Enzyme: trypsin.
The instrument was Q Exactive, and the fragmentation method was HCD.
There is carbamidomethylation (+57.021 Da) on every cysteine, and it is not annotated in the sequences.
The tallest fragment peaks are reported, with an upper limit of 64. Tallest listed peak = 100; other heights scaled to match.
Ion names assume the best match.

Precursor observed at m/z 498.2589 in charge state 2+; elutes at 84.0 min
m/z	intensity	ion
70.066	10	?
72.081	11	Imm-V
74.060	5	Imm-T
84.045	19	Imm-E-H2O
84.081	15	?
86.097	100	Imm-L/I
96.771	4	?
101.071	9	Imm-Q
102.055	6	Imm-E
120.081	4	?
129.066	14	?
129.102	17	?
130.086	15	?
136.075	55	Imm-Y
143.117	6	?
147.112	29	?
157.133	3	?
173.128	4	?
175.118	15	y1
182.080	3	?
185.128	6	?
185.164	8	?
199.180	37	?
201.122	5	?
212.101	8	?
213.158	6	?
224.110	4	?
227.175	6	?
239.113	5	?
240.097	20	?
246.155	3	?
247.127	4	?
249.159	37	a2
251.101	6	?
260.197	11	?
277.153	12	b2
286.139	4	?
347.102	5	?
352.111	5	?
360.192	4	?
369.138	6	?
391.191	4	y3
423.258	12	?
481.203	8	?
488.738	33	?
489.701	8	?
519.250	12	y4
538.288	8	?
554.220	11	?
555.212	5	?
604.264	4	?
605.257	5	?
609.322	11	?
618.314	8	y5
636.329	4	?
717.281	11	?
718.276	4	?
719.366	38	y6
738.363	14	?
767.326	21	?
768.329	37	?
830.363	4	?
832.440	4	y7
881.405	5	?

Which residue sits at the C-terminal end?
R (arginine).

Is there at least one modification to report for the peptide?
None to report.

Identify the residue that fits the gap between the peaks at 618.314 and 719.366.
The interval measures 101.052 and matches threonine (T), residue mass 101.048.

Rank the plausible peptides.
YLTVQSER
Confidence in the match: very strong

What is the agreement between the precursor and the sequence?
Referenced to the computed m/z of 498.2615, the error is -5.1 ppm.

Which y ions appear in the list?
y1, y3, y4, y5, y6 and y7.

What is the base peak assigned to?
The peak at m/z 86.097 belongs to Imm-L/I, i.e. the immonium ion of leucine or isoleucine.